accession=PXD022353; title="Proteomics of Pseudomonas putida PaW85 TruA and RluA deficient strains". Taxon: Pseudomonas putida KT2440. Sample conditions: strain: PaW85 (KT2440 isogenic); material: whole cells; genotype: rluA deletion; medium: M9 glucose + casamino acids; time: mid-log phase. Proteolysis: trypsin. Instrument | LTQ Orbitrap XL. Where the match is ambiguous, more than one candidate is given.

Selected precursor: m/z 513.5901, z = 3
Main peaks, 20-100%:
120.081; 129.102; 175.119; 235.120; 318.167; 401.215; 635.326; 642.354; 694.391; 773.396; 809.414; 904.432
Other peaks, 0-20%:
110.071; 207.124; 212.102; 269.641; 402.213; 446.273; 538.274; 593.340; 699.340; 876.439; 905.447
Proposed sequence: DGRVTIMMPHPER 99%
Elemental formula: C64H107N21O19S2
Calculated mass: 1537.7494 Da
Share of listed intensity explained: 72%
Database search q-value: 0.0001
Precursor neutral mass: 1537.748 Da
Order not fixed by the main ion series: D1-I6, P11-E12
Explained peaks:
imm. H 110.071
y1 175.119
internal-PH-CO 207.124
internal-PH 235.120
y4 2+ 269.641
y5 2+ 318.167
y3 401.215
y4 538.274
y5 635.326
b6 642.354
b7 773.396
a8 876.439
b8 904.432